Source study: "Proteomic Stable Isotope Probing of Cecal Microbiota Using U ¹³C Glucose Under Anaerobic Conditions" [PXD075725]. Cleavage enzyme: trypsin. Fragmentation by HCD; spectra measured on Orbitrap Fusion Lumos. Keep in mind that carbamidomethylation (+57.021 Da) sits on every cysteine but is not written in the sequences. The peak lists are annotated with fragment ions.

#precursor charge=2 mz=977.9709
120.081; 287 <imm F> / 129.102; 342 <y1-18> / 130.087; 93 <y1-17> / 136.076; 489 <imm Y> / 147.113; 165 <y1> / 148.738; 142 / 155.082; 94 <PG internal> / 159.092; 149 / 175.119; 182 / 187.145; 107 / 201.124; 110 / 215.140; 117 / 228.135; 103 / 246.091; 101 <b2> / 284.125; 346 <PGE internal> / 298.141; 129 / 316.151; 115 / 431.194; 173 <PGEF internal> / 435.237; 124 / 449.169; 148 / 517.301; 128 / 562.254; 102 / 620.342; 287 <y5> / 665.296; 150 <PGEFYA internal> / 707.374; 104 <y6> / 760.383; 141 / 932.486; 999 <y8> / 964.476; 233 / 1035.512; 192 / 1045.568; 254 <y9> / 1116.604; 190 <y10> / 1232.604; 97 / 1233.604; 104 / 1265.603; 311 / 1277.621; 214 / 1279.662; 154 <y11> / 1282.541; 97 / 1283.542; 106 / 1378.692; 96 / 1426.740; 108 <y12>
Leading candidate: MNPGEFYALPQSPQTFK
Confidence: 99%
Mods: none | Formula: C90H131N21O26S | Precursor error: -1.1 ppm | Matched intensity: 57% | Bonds covered: 9 of 16 | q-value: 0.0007 | Order not shown by the fragments: M1-N2, P3-E5, P10-Q11, P13-F16